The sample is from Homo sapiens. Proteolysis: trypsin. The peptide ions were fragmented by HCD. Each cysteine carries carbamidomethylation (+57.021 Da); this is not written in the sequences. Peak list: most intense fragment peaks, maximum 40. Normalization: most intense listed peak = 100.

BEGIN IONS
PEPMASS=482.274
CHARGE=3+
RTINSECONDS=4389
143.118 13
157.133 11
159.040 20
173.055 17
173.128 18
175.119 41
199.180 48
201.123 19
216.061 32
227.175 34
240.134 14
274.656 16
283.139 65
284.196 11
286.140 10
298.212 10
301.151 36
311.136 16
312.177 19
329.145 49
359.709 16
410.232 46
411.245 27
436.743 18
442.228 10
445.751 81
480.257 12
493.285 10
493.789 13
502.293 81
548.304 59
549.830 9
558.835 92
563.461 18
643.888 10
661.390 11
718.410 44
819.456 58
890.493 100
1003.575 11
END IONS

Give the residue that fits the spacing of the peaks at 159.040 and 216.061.
The interval measures 57.021 and matches glycine (G), residue mass 57.021.

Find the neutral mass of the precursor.
With 1.00728 as the proton mass, (m/z − 1.00728) × 3 = 1443.800 Da.

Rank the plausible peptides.
* [+43.0058]-DGILLATGLHVHR: 99%

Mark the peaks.
- 159.040: b1
- 175.119: y1
- 199.180: int. IL-CO
- 216.061: b2
- 227.175: int. IL
- 274.656: y4++
- 284.196: int. GIL
- 298.212: int. LLA
- 301.151: a3
- 311.136: b3-H2O
- 312.177: y2
- 329.145: b3
- 359.709: y6++
- 410.232: y7++
- 411.245: y3
- 436.743: y8-H2O++
- 442.228: b4
- 445.751: y8++
- 493.285: y9-H2O++
- 493.789: y9-H2O++ M+1
- 502.293: y9++
- 548.304: y4
- 549.830: y10-H2O++
- 558.835: y10++
- 643.888: y12++
- 661.390: y5
- 718.410: y6
- 819.456: y7
- 890.493: y8
- 1003.575: y9